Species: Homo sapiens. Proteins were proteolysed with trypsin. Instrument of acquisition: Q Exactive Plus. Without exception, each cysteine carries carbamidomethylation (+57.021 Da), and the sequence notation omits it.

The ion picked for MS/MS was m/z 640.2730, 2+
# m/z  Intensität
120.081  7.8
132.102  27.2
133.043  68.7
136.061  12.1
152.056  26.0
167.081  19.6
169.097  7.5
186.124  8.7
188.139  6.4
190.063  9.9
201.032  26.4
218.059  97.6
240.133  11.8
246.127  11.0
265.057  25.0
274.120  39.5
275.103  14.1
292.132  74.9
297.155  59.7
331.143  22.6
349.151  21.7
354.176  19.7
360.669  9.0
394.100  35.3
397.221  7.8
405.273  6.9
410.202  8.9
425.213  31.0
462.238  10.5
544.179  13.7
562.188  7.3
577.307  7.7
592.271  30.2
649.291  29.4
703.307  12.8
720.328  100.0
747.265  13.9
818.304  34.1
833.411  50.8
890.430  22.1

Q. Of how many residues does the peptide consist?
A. 12 residues.

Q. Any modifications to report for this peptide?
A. Yes. Present: phosphorylation on S1.

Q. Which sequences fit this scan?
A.
1) S[Phospho]PEPAQGALGCL (99%)

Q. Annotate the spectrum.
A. {"132.102": "y1", "133.043": "immonium C(cam)", "167.081": "b2-H3PO4", "169.097": "internal PA", "190.063": "internal GC-CO", "218.059": "internal GC", "265.057": "b2", "274.120": "y2-H2O", "292.132": "y2", "297.155": "internal PAQ", "331.143": "y3-H2O", "349.151": "y3", "354.176": "internal PAQG", "394.100": "b3", "425.213": "internal PAQGA", "462.238": "y4", "544.179": "b5-H2O", "562.188": "b5", "592.271": "b6-H3PO4", "649.291": "b7-H3PO4", "720.328": "b8-H3PO4", "747.265": "b7", "818.304": "b8", "833.411": "b9-H3PO4", "890.430": "b10-H3PO4"}

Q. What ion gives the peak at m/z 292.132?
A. The signal at m/z 292.132 corresponds to y2, namely the last 2 residues (CL), charge 1+.

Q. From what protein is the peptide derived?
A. H2.0-like homeobox protein (HLX, Q14774), residues 477 to 488.

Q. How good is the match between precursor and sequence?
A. The calculated value is m/z 640.2731, and the resulting error is -0.1 ppm.